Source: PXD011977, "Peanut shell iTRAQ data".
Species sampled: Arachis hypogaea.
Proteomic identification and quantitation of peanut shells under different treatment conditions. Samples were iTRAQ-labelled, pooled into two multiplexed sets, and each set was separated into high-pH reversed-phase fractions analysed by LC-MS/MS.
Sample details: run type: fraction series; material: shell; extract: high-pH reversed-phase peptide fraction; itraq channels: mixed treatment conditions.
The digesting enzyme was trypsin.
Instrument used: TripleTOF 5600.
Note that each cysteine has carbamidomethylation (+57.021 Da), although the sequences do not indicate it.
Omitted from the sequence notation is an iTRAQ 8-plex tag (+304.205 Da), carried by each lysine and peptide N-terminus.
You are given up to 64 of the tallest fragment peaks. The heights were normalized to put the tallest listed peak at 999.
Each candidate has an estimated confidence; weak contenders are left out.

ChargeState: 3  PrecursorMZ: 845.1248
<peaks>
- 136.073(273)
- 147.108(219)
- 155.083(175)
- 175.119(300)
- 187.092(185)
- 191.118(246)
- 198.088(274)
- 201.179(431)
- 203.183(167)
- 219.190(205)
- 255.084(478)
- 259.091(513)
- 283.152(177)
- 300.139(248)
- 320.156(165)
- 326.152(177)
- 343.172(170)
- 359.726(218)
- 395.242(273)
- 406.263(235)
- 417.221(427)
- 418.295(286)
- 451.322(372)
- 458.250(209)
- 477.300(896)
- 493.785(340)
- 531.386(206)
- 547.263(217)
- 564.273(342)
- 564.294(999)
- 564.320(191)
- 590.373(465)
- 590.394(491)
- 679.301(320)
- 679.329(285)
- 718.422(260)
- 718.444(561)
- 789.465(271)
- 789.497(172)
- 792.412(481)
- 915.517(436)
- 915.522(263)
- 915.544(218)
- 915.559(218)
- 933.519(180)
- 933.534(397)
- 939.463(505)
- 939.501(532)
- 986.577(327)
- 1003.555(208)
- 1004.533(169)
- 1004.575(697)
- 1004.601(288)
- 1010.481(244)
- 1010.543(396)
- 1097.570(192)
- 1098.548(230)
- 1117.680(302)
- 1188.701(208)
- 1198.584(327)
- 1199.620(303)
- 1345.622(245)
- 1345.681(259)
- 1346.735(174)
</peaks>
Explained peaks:
175.119	y1+
343.172	y3-NH3+
406.263	b1+
417.221	y4+
477.300	b2+
547.263	y5-NH3+
564.294	y5+
590.373	b3+
679.329	y6+
718.444	b4+
789.465	b5+
792.412	y7+
915.522	b7-H2O+
933.534	b7+
939.463	y8+
986.577	b8-H2O+
1004.575	b8+
1117.680	b9+
1188.701	b10+
1198.584	y11+
1345.681	y12+
Suggested sequence: TAIQAGSALAFTSAFIDFGGQR, 99%
Mods: only the fixed ones; Elemental formula: C107[13C]7H177N30[15N]O34; Monoisotopic mass: 2532.3279 Da; Share of listed intensity explained: 42%; Bond coverage: 16 of 21; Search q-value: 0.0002; Protein's organism: Arachis hypogaea